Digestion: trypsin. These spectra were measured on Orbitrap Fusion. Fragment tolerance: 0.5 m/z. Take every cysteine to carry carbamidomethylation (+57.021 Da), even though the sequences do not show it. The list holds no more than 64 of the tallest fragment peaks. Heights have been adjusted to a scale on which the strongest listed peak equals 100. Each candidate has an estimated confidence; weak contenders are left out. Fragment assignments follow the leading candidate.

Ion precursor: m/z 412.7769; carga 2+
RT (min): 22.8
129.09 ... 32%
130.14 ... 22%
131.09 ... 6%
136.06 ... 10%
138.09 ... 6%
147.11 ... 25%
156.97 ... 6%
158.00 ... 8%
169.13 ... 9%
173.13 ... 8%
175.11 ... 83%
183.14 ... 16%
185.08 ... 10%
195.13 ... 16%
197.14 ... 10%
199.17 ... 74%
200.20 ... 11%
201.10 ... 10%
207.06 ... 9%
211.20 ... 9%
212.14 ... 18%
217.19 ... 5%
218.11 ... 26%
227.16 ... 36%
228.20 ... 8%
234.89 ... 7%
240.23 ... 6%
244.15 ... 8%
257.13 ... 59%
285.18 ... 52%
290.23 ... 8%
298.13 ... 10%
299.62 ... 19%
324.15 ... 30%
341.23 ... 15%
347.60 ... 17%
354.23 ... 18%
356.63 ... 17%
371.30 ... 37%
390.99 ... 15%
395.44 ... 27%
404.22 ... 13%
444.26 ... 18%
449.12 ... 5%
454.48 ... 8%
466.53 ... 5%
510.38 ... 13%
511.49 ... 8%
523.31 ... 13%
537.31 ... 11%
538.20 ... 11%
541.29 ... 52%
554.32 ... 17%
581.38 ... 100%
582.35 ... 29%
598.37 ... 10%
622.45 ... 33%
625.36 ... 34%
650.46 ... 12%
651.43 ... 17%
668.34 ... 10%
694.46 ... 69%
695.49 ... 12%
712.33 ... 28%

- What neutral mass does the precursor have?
  823.539 Da; that is (m/z − 1.00728) times 2.

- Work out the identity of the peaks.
  * 156.97 = y(1)-H2O
* 158.00 = y(1)-NH3
* 175.11 = y(1)
* 199.17 = a(2)
* 227.16 = b(2)
* 298.13 = b(3)
* 354.23 = y(3)-NH3
* 371.30 = y(3)
* 454.48 = b(4)
* 598.37 = y(5)
* 650.46 = b(6)

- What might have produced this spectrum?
  LLARPVR - probable

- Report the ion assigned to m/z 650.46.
  Ion b(6) is the peak at m/z 650.46: the first 6 residues (LLARPV), charge 1+.

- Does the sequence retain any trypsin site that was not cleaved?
  None present.